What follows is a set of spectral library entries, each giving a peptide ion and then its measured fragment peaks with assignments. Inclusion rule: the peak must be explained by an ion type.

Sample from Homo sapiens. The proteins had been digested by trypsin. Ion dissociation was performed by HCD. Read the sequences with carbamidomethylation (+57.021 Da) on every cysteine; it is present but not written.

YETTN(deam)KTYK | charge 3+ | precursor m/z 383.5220
-----
mz:102.06 ab:8 "E immonium"
mz:129.10 ab:30 "y1-H2O"
mz:130.09 ab:14 "y1-NH3"
mz:136.08 ab:100 "Y immonium"
mz:147.11 ab:16 "y1"
mz:265.12 ab:19 "a2"
mz:293.11 ab:7 "b2"
mz:310.18 ab:6 "y2"
mz:378.20 ab:10 "y6²⁺"
mz:411.22 ab:9 "y3"
mz:419.72 ab:4 "y7-H2O²⁺"
mz:428.72 ab:9 "y7²⁺"
mz:484.24 ab:27 "y8-H2O²⁺"
mz:493.24 ab:7 "y8²⁺"
mz:539.32 ab:5 "y4"
mz:654.35 ab:12 "y5"
mz:755.39 ab:11 "y6"
-----
Estimated probability: 99%

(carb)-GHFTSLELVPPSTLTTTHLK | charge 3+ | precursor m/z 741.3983
-----
mz:185.09 ab:4 "PS internal"
mz:238.09 ab:7 "b2"
mz:260.20 ab:4 "y2"
mz:408.19 ab:3 "b7²⁺"
mz:453.25 ab:3 "TTHL internal"
mz:486.21 ab:9 "b4"
mz:549.81 ab:9 "y10²⁺"
mz:555.23 ab:6 "b5-H2O"
mz:573.24 ab:7 "b5"
mz:589.33 ab:5 "y11-H2O²⁺"
mz:598.34 ab:100 "y11²⁺"
mz:668.31 ab:14 "b6-H2O"
mz:686.32 ab:6 "b6"
mz:700.39 ab:7 "y6"
mz:787.37 ab:3 "a7"
mz:815.37 ab:61 "b7"
mz:900.45 ab:4 "a8"
mz:928.45 ab:43 "b8"
mz:1001.56 ab:7 "y9"
mz:1027.52 ab:11 "b9"
mz:1038.53 ab:17 "b19²⁺"
mz:1098.61 ab:17 "y10"
mz:1195.67 ab:41 "y11"
-----
Estimated probability: 99%

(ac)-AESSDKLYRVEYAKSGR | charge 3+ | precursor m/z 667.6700
-----
mz:102.06 ab:64 "E immonium"
mz:114.06 ab:49 "b1"
mz:136.08 ab:21 "Y immonium"
mz:175.12 ab:40 "y1"
mz:243.10 ab:37 "b2"
mz:312.12 ab:15 "b3-H2O"
mz:399.15 ab:12 "b4-H2O"
mz:518.31 ab:12 "y5"
mz:546.77 ab:20 "b9²⁺"
mz:557.97 ab:15 "y14³⁺"
mz:558.30 ab:25 "y14³⁺ iso1"
mz:586.98 ab:89 "y15³⁺"
mz:614.83 ab:31 "y10²⁺"
mz:629.99 ab:62 "y16³⁺"
mz:671.37 ab:43 "y11²⁺"
mz:681.37 ab:15 "y6"
mz:735.42 ab:54 "y12²⁺"
mz:792.93 ab:47 "y13²⁺"
mz:827.93 ab:13 "y14-NH3²⁺"
mz:836.44 ab:68 "y14²⁺"
mz:871.45 ab:12 "y15-NH3²⁺"
mz:879.96 ab:100 "y15²⁺"
mz:935.48 ab:17 "y16-H2O²⁺"
mz:944.48 ab:30 "y16²⁺"
-----
Estimated probability: 90%

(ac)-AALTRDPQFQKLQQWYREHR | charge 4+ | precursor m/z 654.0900
-----
mz:101.07 ab:6 "Q immonium"
mz:120.08 ab:34 "F immonium"
mz:136.08 ab:8 "Y immonium"
mz:159.09 ab:5 "W immonium"
mz:175.12 ab:33 "y1"
mz:185.09 ab:25 "b2"
mz:226.12 ab:13 "PQ internal"
mz:270.18 ab:8 "a3"
mz:298.18 ab:5 "b3"
mz:312.18 ab:16 "y2"
mz:601.80 ab:14 "y8²⁺"
mz:608.07 ab:5 "y18⁴⁺"
mz:648.67 ab:68 "y14³⁺"
mz:649.01 ab:100 "y14³⁺ iso1"
mz:649.59 ab:14 "parent-H2O⁴⁺"
mz:658.34 ab:30 "y9²⁺"
mz:670.35 ab:67 "b6"
mz:722.38 ab:35 "y10²⁺"
mz:767.40 ab:6 "b7"
mz:772.73 ab:38 "y17³⁺"
mz:786.41 ab:23 "y11²⁺"
mz:810.42 ab:6 "y18³⁺"
mz:834.10 ab:19 "y19³⁺"
mz:850.94 ab:4 "y12-H2O²⁺"
mz:859.95 ab:38 "y12²⁺"
mz:895.47 ab:14 "b8"
mz:923.97 ab:6 "y13²⁺"
-----
Estimated probability: 99%

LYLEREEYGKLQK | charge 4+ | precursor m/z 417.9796
-----
mz:129.10 ab:25 "y1-H2O"
mz:130.09 ab:7 "y1-NH3"
mz:136.08 ab:100 "Y immonium"
mz:147.11 ab:10 "y1"
mz:186.12 ab:6 "GK internal"
mz:242.15 ab:4 "LQ internal"
mz:249.16 ab:35 "a2"
mz:257.16 ab:8 "y2-H2O"
mz:258.14 ab:11 "y2-NH3"
mz:275.17 ab:6 "y2"
mz:277.15 ab:5 "b2"
mz:286.15 ab:2 "ER internal"
mz:349.19 ab:2 "YGK internal"
mz:388.25 ab:7 "y3"
mz:415.19 ab:2 "ERE internal"
mz:464.92 ab:4 "y11³⁺"
mz:516.35 ab:2 "y4"
mz:528.28 ab:3 "LERE internal"
mz:544.23 ab:6 "EREE internal"
mz:573.37 ab:9 "y5"
mz:575.81 ab:4 "y9²⁺"
mz:631.33 ab:7 "y10-H2O²⁺"
mz:640.33 ab:22 "y10²⁺"
mz:687.87 ab:3 "y11-H2O²⁺"
mz:688.37 ab:5 "y11-NH3²⁺"
mz:696.87 ab:19 "y11²⁺"
mz:736.43 ab:3 "y6"
-----
Estimated probability: 99%

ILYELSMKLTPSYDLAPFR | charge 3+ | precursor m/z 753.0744
-----
mz:120.08 ab:4 "F immonium"
mz:136.08 ab:39 "Y immonium"
mz:175.12 ab:5 "y1"
mz:185.09 ab:6 "PS internal"
mz:199.18 ab:68 "a2"
mz:201.12 ab:4 "LS internal"
mz:215.14 ab:7 "LT internal"
mz:227.18 ab:52 "b2"
mz:243.14 ab:4 "EL internal"
mz:265.12 ab:7 "YE-CO internal"
mz:293.11 ab:32 "YE internal"
mz:390.24 ab:7 "b3"
mz:402.22 ab:5 "y3-NH3"
mz:406.20 ab:16 "LYE internal"
mz:419.24 ab:28 "y3"
mz:460.26 ab:7 "LSMK internal"
mz:463.18 ab:7 "PSYD internal"
mz:490.28 ab:30 "y4"
mz:519.29 ab:6 "b4"
mz:533.27 ab:30 "y9²⁺"
mz:603.37 ab:49 "y5"
mz:704.39 ab:6 "y12²⁺"
mz:718.39 ab:27 "y6"
mz:869.97 ab:9 "y15²⁺"
mz:881.45 ab:18 "y7"
mz:934.50 ab:18 "y16²⁺"
mz:934.99 ab:24 "y16²⁺ iso1"
mz:968.49 ab:31 "y8"
mz:1016.02 ab:51 "y17²⁺"
mz:1065.55 ab:100 "y9"
mz:1166.59 ab:43 "y10"
mz:1192.68 ab:6 "b10"
mz:1279.68 ab:28 "y11"
mz:1407.79 ab:10 "y12"
-----
Estimated probability: 99%